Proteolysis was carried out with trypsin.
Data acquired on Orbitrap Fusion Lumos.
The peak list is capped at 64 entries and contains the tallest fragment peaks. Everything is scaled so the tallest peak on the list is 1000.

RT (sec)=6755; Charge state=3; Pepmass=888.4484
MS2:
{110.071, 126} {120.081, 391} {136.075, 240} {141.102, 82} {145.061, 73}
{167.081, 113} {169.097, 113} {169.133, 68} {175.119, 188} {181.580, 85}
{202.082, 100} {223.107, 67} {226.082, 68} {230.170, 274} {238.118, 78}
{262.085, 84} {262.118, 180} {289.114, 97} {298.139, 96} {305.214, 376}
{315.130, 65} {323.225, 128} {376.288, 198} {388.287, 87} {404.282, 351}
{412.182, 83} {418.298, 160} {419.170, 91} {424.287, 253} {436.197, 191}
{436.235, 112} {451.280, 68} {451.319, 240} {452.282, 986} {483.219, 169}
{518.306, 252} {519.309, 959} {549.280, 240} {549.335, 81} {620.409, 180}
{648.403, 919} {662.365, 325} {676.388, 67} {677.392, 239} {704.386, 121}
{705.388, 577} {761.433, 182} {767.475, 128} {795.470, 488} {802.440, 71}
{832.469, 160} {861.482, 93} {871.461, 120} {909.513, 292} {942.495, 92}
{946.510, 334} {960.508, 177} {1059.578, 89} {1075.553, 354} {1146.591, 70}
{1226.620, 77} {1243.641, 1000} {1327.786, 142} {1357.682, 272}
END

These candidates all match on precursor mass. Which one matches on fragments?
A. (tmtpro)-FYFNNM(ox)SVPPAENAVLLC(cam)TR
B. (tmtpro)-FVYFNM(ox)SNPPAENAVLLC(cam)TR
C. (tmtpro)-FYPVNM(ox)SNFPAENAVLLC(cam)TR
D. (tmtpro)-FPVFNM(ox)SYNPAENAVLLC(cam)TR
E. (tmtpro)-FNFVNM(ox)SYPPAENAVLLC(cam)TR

(D)

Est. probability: 0.99
Matched peaks: 1243.641 (y11), 452.282 (b1), 648.403 (b3), 795.470 (b4), 120.081 (imm. F), 305.214 (cleaved tag), 1075.553 (y9), 946.510 (y8), 662.365 (y5), 909.513 (b5), 1357.682 (y12), 424.287 (a1), 549.280 (y4), 136.075 (imm. Y), 436.197 (y3), 175.119 (y1), 761.433 (y6), 262.118 (FN internal), 620.409 (a3), 483.219 (PAENA internal), 832.469 (y7), 767.475 (a4), 169.097 (PA internal), 298.139 (PAE internal), 419.170 (y3-NH3), 262.085 (NM(ox) internal), 412.182 (NPAE internal), 141.102 (PA-CO internal), 549.335 (b2), 1226.620 (y11-NH3), 1146.591 (y10), 315.130 (AEN internal)